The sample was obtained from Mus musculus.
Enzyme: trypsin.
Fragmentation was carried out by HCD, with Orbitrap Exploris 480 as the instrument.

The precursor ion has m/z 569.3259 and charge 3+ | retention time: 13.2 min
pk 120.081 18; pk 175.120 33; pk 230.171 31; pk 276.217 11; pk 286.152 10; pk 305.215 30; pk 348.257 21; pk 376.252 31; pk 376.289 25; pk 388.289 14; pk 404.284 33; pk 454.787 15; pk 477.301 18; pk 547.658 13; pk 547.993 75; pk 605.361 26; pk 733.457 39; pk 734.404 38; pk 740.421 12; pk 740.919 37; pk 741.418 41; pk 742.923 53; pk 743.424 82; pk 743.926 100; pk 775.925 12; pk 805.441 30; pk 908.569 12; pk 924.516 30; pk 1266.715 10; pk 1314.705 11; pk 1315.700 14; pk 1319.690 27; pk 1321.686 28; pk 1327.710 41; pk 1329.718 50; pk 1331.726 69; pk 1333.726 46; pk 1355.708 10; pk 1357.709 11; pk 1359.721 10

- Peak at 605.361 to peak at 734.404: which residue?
  The step is 129.043; glutamate (E) has residue mass 129.043 and matches it.

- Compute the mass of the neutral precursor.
  Multiplying (m/z − 1.00728) by 3 gives a neutral mass of 1704.956 Da.

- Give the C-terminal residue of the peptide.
  Arginine, i.e. R.

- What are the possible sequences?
  (+304.21)-ATQEAFM(+15.99)K(+304.21)R [0.99]

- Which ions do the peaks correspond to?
  imm(F) at 120.081, y1 at 175.120, whole tag at 305.215, a1 at 348.257, b1 at 376.252, b2 at 477.301, precursor-64^3 at 547.993, b3 at 605.361, b4 at 734.404, b5 at 805.441, y5-64 at 908.569, y8-64 at 1266.715

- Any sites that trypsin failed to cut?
  After K8; 1 in total.

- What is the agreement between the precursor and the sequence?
  Compared with the calculated m/z (569.3232), the error amounts to +4.7 ppm.

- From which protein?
  Fructose-bisphosphate aldolase B (Aldob, Q91Y97), residues 323 to 331.